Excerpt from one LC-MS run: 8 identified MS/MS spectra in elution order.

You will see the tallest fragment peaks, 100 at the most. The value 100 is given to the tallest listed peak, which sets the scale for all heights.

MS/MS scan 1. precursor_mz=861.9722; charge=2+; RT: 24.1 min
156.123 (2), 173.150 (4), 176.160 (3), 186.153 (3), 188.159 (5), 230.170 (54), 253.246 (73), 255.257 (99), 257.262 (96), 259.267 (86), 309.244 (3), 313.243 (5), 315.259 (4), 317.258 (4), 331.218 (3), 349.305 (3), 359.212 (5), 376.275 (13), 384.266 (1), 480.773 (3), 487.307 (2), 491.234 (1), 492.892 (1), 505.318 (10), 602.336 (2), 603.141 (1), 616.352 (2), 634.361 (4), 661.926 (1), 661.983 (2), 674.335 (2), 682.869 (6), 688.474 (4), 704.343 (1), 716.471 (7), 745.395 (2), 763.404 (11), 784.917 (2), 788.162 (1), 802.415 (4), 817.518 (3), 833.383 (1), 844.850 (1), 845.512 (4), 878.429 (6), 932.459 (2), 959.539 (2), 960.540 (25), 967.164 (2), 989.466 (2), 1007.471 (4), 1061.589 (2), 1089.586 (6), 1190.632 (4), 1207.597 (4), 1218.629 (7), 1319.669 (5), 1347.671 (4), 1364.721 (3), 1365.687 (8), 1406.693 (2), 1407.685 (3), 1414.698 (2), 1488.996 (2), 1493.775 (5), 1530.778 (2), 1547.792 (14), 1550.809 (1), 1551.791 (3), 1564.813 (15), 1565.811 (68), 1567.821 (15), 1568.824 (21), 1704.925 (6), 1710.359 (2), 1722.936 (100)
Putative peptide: [TMT6plex]-EK[TMT6plex]EDEEEK[TMT6plex]
Chance of being right: 99%
Peak annotations:
376.275	y(1)+
505.318	y(2)+
634.361	y(3)+
763.404	y(4)+
878.429	y(5)+
1007.471	y(6)+
1364.721	y(7)+
682.869	y(7)++
359.212	b(1)+
716.471	b(2)+
845.512	b(3)+
960.540	b(4)+
480.773	b(4)++
1089.586	b(5)+
1218.629	b(6)+
1347.671	b(7)+
674.335	b(7)++
487.307	y(2)-H2O+
616.352	y(3)-H2O+
745.395	y(4)-H2O+
989.466	y(6)-H2O+
331.218	a(1)+
688.474	a(2)+
817.518	a(3)+
1061.589	a(5)+
1190.632	a(6)+
1319.669	a(7)+
1722.936	parent+
230.170	whole tag

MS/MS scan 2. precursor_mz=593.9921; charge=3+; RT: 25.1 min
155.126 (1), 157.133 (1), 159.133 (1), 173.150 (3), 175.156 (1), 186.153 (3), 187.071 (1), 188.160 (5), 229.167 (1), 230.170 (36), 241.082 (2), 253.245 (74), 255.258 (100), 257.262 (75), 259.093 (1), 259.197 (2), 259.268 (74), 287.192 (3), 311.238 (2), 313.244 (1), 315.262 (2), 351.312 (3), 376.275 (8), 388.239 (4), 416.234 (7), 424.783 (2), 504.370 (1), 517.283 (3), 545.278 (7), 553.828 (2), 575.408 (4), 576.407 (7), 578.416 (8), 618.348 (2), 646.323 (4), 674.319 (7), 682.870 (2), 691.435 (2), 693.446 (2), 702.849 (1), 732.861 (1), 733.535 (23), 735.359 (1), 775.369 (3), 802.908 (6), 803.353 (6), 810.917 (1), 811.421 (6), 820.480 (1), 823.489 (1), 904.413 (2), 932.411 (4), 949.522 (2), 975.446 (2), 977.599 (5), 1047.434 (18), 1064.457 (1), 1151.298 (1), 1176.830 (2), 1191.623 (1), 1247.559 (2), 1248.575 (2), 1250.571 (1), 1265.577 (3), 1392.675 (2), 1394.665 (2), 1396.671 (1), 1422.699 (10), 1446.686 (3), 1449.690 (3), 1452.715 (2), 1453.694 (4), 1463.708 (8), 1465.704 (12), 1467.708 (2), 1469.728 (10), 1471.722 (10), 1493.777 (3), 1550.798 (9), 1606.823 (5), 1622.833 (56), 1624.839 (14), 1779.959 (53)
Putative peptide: [TMT6plex]-GEEEEEDK[TMT6plex]K[TMT6plex]
Chance of being right: 90%
Peak annotations:
376.275	y(1)+
733.535	y(2)+
424.783	y(3)++
977.599	y(4)+
553.828	y(5)++
618.348	y(6)++
682.870	y(7)++
1493.777	y(8)+
287.192	b(1)+
416.234	b(2)+
545.278	b(3)+
674.319	b(4)+
932.411	b(6)+
1047.434	b(7)+
702.849	b(8)++
259.197	a(1)+
388.239	a(2)+
517.283	a(3)+
646.323	a(4)+
904.413	a(6)+
1779.959	parent+
230.170	whole tag

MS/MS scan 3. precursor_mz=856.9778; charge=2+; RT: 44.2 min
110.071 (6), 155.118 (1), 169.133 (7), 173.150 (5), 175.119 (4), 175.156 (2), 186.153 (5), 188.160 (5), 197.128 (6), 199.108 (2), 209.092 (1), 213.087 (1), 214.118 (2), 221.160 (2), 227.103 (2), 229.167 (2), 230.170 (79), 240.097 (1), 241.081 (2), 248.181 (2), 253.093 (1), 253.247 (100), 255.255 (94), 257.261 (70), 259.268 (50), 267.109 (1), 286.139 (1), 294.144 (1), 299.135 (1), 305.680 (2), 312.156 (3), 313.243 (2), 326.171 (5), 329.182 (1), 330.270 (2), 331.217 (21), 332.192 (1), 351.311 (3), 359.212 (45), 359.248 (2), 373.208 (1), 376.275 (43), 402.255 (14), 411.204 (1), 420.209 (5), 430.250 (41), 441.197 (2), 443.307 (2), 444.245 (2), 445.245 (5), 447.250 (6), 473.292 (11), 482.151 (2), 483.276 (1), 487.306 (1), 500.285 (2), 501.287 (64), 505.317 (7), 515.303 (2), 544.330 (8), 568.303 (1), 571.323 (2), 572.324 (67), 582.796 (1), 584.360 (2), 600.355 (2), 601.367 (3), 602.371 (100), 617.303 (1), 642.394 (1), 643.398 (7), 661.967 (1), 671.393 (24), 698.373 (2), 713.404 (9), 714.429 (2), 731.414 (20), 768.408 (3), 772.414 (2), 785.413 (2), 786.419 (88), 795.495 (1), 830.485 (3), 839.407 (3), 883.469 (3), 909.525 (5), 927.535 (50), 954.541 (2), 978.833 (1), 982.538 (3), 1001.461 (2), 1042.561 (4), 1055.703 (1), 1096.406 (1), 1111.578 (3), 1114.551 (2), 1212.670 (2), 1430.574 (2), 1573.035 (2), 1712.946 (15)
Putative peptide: [TMT6plex]-EAAAVDPVEPEK[TMT6plex]
Chance of being right: 99%
Peak annotations:
376.275	y(1)+
505.317	y(2)+
602.371	y(3)+
731.414	y(4)+
830.485	y(5)+
927.535	y(6)+
1042.561	y(7)+
571.323	y(8)++
1212.670	y(9)+
359.212	b(1)+
430.250	b(2)+
501.287	b(3)+
572.324	b(4)+
671.393	b(5)+
786.419	b(6)+
883.469	b(7)+
982.538	b(8)+
1111.578	b(9)+
359.248	y(1)-NH3+
487.306	y(2)-H2O+
584.360	y(3)-H2O+
713.404	y(4)-H2O+
909.525	y(6)-H2O+
483.276	b(3)-H2O+
768.408	b(6)-H2O+
331.217	a(1)+
402.255	a(2)+
473.292	a(3)+
544.330	a(4)+
643.398	a(5)+
954.541	a(8)+
1712.946	parent+
169.133	int PV-CO
197.128	int PV
199.108	int EP-CO
209.092	int EP-H2O
213.087	int DP
214.118	int AAA
227.103	int EP
286.139	int AVD
312.156	int VDP
326.171	int PVE
441.197	int DPVE
230.170	whole tag

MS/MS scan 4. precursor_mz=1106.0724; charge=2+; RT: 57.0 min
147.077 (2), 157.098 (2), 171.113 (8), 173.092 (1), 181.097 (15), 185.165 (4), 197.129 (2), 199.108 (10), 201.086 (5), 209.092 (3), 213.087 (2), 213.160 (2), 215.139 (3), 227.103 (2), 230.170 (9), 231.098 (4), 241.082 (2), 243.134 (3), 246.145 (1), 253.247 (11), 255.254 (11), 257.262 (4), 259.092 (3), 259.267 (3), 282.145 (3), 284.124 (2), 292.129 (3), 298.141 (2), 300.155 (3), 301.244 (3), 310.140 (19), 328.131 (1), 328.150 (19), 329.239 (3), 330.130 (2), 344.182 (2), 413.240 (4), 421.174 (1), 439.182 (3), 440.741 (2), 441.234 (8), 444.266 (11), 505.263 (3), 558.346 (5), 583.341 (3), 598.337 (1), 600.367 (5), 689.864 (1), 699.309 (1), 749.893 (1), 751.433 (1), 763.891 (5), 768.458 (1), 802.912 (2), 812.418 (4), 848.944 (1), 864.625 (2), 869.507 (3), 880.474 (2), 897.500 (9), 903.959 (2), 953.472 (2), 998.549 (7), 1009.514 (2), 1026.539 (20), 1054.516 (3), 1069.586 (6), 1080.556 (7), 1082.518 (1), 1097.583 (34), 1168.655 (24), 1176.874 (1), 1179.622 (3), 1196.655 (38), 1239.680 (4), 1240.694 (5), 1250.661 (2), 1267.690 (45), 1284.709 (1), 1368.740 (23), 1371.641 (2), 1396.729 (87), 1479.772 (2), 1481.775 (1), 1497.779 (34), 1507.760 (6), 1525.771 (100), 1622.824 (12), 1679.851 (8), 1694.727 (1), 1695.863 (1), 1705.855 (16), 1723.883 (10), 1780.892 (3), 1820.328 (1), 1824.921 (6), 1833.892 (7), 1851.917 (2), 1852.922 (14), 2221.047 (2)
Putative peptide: [TMT6plex]-VDRPAEEAVAEEPTEIVGA
Chance of being right: 99%
Peak annotations:
147.077	y(2)+
246.145	y(3)+
329.239	b(1)+
444.266	b(2)+
600.367	b(3)+
768.458	b(5)+
897.500	b(6)+
1026.539	b(7)+
1097.583	b(8)+
1196.655	b(9)+
1267.690	b(10)+
1396.729	b(11)+
1525.771	b(12)+
1622.824	b(13)+
1723.883	b(14)+
1852.922	b(15)+
583.341	b(3)-NH3+
751.433	b(5)-NH3+
880.474	b(6)-NH3+
1009.514	b(7)-NH3+
1080.556	b(8)-NH3+
1179.622	b(9)-NH3+
1250.661	b(10)-NH3+
689.864	b(11)-H2O++
1507.760	b(12)-H2O+
802.912	b(13)-H2O++
1705.855	b(14)-H2O+
301.244	a(1)+
869.507	a(6)+
998.549	a(7)+
1069.586	a(8)+
1168.655	a(9)+
1368.740	a(11)+
1497.779	a(12)+
1824.921	a(15)+
157.098	int VG
171.113	int AV
173.092	int AE-CO
181.097	int PT-H2O
185.165	int IV-CO
199.108	int PT
201.086	int AE
209.092	int EP-H2O
213.087	int TE-H2O
213.160	int IV
215.139	int EI-CO
227.103	int EP
231.098	int TE
241.082	int EE-H2O
243.134	int EI
259.092	int EE
282.145	int EAV-H2O
298.141	int PAE
300.155	int EAV
310.140	int EPT-H2O
328.150	int EPT
330.130	int AEE
344.182	int TEI
441.234	int PTEI
230.170	whole tag

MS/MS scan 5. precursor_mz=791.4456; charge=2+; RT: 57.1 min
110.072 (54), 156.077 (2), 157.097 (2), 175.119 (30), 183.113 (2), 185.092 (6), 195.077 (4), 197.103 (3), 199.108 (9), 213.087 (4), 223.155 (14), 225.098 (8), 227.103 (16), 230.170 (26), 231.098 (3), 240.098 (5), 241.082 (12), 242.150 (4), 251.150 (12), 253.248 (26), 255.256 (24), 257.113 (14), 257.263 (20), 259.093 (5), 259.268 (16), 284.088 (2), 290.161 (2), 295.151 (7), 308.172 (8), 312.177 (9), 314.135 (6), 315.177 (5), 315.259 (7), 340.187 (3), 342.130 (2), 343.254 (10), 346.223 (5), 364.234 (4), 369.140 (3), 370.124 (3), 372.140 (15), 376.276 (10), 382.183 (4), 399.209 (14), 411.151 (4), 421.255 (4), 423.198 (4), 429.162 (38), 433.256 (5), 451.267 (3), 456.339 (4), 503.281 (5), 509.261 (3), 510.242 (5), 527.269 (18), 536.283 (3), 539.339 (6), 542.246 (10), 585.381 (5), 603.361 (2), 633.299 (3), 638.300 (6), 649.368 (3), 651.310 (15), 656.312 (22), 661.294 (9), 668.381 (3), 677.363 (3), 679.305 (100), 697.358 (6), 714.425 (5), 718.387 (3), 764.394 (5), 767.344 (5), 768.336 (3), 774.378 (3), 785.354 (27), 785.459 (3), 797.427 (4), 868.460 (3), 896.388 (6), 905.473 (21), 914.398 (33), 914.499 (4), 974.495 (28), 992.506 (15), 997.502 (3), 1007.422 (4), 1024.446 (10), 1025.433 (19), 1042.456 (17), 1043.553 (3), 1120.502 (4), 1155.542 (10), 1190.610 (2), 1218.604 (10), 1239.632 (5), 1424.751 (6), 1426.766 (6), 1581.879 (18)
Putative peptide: [TMT6plex]-ILEEAEEYK[TMT6plex]
Chance of being right: 85%
Peak annotations:
376.276	y(1)+
539.339	y(2)+
668.381	y(3)+
797.427	y(4)+
868.460	y(5)+
997.502	y(6)+
1239.632	y(8)+
343.254	b(1)+
456.339	b(2)+
585.381	b(3)+
714.425	b(4)+
785.459	b(5)+
914.499	b(6)+
1043.553	b(7)+
315.259	a(1)+
1581.879	parent+
230.170	whole tag

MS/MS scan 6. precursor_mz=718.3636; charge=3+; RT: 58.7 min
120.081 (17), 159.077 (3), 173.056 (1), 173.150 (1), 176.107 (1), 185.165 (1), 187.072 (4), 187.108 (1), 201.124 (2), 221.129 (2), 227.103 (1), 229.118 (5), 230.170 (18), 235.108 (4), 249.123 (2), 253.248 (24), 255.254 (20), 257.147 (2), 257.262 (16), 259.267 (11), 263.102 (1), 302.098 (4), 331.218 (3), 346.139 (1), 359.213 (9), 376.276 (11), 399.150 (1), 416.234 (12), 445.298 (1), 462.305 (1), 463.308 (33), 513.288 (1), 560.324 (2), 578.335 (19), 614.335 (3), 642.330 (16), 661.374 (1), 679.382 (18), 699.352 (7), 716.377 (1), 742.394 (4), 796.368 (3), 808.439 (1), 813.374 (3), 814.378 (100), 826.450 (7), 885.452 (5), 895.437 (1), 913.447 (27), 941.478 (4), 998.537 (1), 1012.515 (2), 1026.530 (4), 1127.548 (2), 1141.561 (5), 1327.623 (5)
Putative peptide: [TMT6plex]-EGPEGDVIDADFTDSK[TMT6plex]
Chance of being right: 99%
Peak annotations:
376.276	y(1)+
463.308	y(2)+
578.335	y(3)+
679.382	y(4)+
826.450	y(5)+
941.478	y(6)+
1012.515	y(7)+
1127.548	y(8)+
359.213	b(1)+
416.234	b(2)+
513.288	b(3)+
642.330	b(4)+
699.352	b(5)+
814.378	b(6)+
913.447	b(7)+
1026.530	b(8)+
1141.561	b(9)+
1327.623	b(11)+
445.298	y(2)-H2O+
560.324	y(3)-H2O+
661.374	y(4)-H2O+
808.439	y(5)-H2O+
796.368	b(6)-H2O+
895.437	b(7)-H2O+
331.218	a(1)+
614.335	a(4)+
885.452	a(7)+
998.537	a(8)+
159.077	int EG-CO
173.056	int GD
187.072	int EG
201.124	int ID-CO
221.129	int FT-CO
227.103	int PE
229.118	int ID
235.108	int DF-CO
249.123	int FT
263.102	int DF
302.098	int EGD
399.150	int PEGD
120.081	F immonium
230.170	whole tag

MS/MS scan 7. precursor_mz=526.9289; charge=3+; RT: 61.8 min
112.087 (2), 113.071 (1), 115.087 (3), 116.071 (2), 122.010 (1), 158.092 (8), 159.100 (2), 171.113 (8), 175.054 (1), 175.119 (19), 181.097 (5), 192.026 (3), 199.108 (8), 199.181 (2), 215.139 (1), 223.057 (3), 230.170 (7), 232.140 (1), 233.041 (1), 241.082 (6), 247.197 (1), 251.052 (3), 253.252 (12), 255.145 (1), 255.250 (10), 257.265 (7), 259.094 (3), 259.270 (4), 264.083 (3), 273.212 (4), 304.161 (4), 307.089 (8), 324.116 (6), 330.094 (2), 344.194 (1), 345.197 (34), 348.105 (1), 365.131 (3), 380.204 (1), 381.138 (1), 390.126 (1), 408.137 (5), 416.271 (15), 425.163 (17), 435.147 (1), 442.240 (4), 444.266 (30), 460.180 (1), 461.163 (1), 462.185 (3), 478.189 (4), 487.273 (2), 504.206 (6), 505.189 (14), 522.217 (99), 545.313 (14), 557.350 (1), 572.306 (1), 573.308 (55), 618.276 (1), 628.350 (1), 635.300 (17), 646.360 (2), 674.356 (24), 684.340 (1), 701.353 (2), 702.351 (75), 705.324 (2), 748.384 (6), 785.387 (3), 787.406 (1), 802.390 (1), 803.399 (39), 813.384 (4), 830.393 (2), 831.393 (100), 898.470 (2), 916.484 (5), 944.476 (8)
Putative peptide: [+229.1629]-DVEEEIIPTC[+45.9877]R
Chance of being right: 90%
Peak annotations:
175.119	y(1)+
324.116	y(2)+
425.163	y(3)+
522.217	y(4)+
635.300	y(5)+
748.384	y(6)+
345.197	b(1)+
444.266	b(2)+
573.308	b(3)+
702.351	b(4)+
831.393	b(5)+
944.476	b(6)+
158.092	y(1)-NH3+
307.089	y(2)-NH3+
408.137	y(3)-NH3+
504.206	y(4)-H2O+
505.189	y(4)-NH3+
618.276	y(5)-NH3+
684.340	b(4)-H2O+
813.384	b(5)-H2O+
416.271	a(2)+
545.313	a(3)+
674.356	a(4)+
803.399	a(5)+
916.484	a(6)+
171.113	int PT-CO
181.097	int PT-H2O
199.108	int PT
223.057	int TC[+45.9877]-CO
233.041	int TC[+45.9877]-H2O
241.082	int EE-H2O
251.052	int TC[+45.9877]
259.094	int EE
330.094	int PTC[+45.9877]-H2O
348.105	int PTC[+45.9877]
112.087	R-NH3 immonium
230.170	whole tag

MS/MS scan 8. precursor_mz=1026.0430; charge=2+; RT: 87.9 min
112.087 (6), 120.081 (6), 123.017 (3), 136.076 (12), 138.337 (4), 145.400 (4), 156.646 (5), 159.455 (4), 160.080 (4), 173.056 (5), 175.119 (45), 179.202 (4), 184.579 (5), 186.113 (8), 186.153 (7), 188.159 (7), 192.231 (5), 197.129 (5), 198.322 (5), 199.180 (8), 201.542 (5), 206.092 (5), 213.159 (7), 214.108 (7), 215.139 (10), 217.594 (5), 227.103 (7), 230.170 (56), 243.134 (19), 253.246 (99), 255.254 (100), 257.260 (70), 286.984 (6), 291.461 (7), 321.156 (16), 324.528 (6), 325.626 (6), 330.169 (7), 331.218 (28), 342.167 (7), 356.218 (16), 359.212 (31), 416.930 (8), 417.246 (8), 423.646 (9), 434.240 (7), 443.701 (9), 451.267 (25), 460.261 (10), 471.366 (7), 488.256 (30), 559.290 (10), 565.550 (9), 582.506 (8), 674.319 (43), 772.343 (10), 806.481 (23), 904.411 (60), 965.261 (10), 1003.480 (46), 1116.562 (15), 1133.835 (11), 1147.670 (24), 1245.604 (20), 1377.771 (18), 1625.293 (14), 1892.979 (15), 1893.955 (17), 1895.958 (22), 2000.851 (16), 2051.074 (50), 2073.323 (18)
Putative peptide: [TMT6plex]-EEADTEVLEILELYR
Chance of being right: 99%
Peak annotations:
175.119	y(1)+
451.267	y(3)+
806.481	y(6)+
1147.670	y(9)+
1377.771	y(11)+
359.212	b(1)+
488.256	b(2)+
559.290	b(3)+
674.319	b(4)+
904.411	b(6)+
1003.480	b(7)+
1116.562	b(8)+
1245.604	b(9)+
321.156	y(2)-NH3+
434.240	y(3)-NH3+
331.218	a(1)+
460.261	a(2)+
2051.074	parent+
356.218	int LEI
112.087	R-NH3 immonium
136.076	Y immonium
230.170	whole tag

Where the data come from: Sample origin: Lathyrus oleraceus subsp. oleraceus. The sample: material: seed protein isolate. Digestion: trypsin. Instrument for these spectra: Q Exactive.